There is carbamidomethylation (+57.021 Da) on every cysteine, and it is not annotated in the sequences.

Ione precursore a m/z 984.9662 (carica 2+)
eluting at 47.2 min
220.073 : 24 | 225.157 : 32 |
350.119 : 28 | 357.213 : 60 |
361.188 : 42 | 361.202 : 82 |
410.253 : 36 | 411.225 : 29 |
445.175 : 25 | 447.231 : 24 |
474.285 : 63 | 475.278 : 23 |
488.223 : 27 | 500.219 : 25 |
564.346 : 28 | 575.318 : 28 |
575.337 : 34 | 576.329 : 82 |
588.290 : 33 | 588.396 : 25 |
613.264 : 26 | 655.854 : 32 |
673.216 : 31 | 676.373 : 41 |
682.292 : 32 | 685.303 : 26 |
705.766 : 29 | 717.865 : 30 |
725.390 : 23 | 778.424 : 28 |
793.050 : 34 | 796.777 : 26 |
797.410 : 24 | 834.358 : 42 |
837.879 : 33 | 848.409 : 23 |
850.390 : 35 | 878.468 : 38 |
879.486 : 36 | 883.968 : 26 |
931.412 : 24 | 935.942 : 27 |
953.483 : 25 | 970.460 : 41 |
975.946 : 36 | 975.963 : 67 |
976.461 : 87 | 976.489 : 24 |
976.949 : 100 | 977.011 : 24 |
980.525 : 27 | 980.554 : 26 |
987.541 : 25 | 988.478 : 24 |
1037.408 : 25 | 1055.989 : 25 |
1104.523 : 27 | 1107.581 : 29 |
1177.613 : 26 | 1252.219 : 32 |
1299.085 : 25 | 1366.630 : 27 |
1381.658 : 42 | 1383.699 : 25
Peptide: VGLSCANCQTTTTTLWR
Probability: 0.99
Could also be: none close
Modified residues: only the fixed ones
Calculated mass: 1967.9193 Da
Mass error: -0.8 ppm
Intensity explained: 29%
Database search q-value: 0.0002
Source protein: Transcription factor GATA-4 (GATA4, P43694)
Observed mass: 1967.918 Da
Order not shown by the fragments: V1-L3, C5-A6, N7-C8, Q9-T10, W16-R17
Ion assignments: y2+ (361.202), y3+ (474.285), y4+ (575.337), y5+ (676.373), y7+ (878.468), y9+ (1107.581), y11+ (1381.658), y14++ (850.390), b4+ (357.213), b6+ (588.290), b7-NH3+ (685.303), parent-H2O++ (975.963), parent-NH3++ (976.461)

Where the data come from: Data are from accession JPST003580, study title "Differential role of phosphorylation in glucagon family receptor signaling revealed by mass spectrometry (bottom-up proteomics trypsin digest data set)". Sample source (organism): Homo sapiens. Sample details: strain: FreeStyle 293-F; material: cells; treatment: biotinylated GCGR antagonist; dose: 1 µM; time: 10 min. Proteins were proteolysed with trypsin.